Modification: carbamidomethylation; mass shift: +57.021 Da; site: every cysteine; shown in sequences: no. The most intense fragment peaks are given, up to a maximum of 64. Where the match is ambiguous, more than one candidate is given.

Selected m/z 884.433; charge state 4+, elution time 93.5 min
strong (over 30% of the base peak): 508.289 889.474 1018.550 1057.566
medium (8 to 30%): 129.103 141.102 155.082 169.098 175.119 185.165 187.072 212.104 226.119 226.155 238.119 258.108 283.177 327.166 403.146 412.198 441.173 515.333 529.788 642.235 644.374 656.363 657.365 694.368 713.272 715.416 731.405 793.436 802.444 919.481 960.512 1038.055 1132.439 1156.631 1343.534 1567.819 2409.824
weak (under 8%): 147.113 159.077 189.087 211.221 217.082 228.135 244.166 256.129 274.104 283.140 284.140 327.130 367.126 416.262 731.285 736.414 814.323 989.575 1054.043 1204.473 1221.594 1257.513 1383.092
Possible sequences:
1) SEGEGEAATADGGAASVPGAGPKPWQVPASASEVQIR, 90%
Calculated mass: 3533.7023 Da | Matched intensity: 68% | Backbone bonds with an ion: 17 of 36 | Protein: BRISC and BRCA1-A complex member 1 (Babam1, Q3UI43) | Neutral mass: 3533.703 Da
Fragment assignments: 141.102 internal PA-CO, 155.082 internal PG, 159.077 internal AS, 169.098 internal PA, 175.119 y1, 187.072 internal EG, 189.087 a2, 217.082 b2, 226.119 internal PGA, 226.155 internal PK, 228.135 internal QV, 238.119 internal PAS-H2O, 256.129 internal PAS, 258.108 internal GEA, 274.104 b3, 283.140 internal PGAG, 283.177 internal GPK, 284.140 internal PW, 327.166 internal PASA, 403.146 b4, 412.198 internal PWQ, 416.262 y3, 508.289 internal PGAGPK, 515.333 y4, 642.235 b7-H2O, 644.374 y5, 713.272 b8-H2O, 731.285 b8, 731.405 y6, 736.414 internal PKPWQV, 802.444 y7, 814.323 b9-H2O, 889.474 y8, 960.512 y9, 1038.055 y20²⁺, 1057.566 y10, 1132.439 b13, 1156.631 y11, 1343.534 b16-H2O, 1567.819 y14

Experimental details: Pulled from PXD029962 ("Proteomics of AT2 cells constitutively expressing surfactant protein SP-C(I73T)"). The sample comes from Mus musculus. The sample: strain: C57BL/6J; material: isolated lung alveolar type 2 cells; genotype: Sftpc I73T knock-in (I73T/CreERT). The enzyme used for digestion was trypsin. MS2 spectra: HCD, acquired on Q Exactive HF.